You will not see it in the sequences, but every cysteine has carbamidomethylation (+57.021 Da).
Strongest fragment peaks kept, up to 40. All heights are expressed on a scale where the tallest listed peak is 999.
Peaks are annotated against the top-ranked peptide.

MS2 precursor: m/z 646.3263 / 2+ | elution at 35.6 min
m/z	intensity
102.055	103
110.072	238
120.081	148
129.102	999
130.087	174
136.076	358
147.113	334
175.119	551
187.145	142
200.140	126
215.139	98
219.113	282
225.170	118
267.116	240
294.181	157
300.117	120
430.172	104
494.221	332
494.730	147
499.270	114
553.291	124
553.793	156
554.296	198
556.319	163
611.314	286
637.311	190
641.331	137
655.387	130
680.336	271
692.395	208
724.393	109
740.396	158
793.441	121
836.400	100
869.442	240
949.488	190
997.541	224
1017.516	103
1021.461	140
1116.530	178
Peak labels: 147.113 = y1, 294.181 = y2, 554.296 = y4, 641.331 = y5, 740.396 = y6, 869.442 = y7, 997.541 = y8, 499.270 = y8++, 129.102 = y1-H2O, 130.087 = y1-NH3, 267.116 = a2, 637.311 = prec-H2O++, 102.055 = imm. E, 120.081 = imm. F, 136.076 = imm. Y
Peptide matches:
1. YMKEVSPYFK (0.90)
Mods: none
Formula: C62H90N12O16S
Calculated mass: 1290.6318 Da
Precursor error: +4.8 ppm
Protein match: Alpha-1-syntrophin (Snta1, Q61234)
Residues whose order the peaks leave open: Y1-M2, P7-Y8

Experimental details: Derived from Mus musculus. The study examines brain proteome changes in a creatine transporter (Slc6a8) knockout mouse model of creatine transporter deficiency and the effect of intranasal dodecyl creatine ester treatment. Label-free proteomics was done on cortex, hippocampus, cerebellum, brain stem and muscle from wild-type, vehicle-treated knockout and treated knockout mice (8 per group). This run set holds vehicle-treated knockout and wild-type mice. The proteins underwent trypsin digestion. The mass spectrometer used was Q Exactive HF, with HCD as the fragmentation method.